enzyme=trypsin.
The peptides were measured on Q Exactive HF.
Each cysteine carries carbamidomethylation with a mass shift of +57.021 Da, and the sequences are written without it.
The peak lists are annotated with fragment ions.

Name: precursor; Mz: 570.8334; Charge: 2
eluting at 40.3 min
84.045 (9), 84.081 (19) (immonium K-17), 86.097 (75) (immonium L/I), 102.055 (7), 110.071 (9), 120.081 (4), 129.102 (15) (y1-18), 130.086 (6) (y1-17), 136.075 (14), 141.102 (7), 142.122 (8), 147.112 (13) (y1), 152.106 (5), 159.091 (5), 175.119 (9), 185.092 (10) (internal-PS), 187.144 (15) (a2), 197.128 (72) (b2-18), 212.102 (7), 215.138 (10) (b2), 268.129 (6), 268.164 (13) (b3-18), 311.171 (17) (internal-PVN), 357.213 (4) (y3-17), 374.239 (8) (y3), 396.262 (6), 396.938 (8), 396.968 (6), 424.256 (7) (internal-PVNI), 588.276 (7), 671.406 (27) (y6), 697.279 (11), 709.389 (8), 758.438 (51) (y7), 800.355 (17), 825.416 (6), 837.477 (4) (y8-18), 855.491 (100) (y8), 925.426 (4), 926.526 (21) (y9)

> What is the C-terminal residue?
The residue is lysine (K).

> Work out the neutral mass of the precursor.
1139.652 Da [(m/z − 1.00728) × 2].

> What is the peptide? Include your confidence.
LTAPSTPVNIK - 99%

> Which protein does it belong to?
Titin (A0A5K4F2F1), residues 16 to 26; the same sequence is also encoded elsewhere (other genes: 1).

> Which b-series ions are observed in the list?
b2.

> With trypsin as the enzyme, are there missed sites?
No missed cleavages.

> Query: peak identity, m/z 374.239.
For m/z 374.239, the assignment is y3: the last 3 residues (NIK), charge 1+.